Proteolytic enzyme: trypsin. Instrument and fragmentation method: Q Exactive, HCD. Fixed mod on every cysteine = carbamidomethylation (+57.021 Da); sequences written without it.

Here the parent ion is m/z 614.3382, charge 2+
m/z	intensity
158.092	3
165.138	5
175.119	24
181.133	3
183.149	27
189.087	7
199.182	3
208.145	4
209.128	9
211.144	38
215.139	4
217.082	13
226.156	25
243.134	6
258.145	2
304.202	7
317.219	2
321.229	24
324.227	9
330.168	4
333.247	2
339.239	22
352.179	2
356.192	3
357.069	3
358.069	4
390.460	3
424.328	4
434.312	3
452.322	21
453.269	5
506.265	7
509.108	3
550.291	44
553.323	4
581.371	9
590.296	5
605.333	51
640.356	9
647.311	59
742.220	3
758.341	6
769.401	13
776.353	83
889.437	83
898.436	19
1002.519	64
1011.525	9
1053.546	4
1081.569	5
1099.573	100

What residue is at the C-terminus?
Arginine, i.e. R.

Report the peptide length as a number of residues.
11 residues in total.

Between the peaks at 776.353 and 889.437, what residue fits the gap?
The residue mass of leucine or isoleucine (L/I) is 113.084, which matches the gap of 113.084.

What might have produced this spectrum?
#1 KPLIEGGTQER (99%)

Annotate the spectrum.
175.119 = y1, 647.311 = y6, 776.353 = y7, 889.437 = y8, 1002.519 = y9, 1099.573 = y10, 550.291 = y10++, 226.156 = b2, 339.239 = b3, 452.322 = b4, 581.371 = b5, 158.092 = y1-NH3, 758.341 = y7-H2O, 1081.569 = y10-H2O, 208.145 = b2-H2O, 209.128 = b2-NH3, 321.229 = b3-H2O, 434.312 = b4-H2O, 424.328 = a4, 605.333 = parent-H2O++, 183.149 = PL-CO internal, 211.144 = PL internal, 215.139 = IE-CO internal, 243.134 = IE internal, 324.227 = PLI internal, 453.269 = PLIE internal

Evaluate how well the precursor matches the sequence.
From the calculated m/z, 614.3382, an error of 0.0 ppm follows.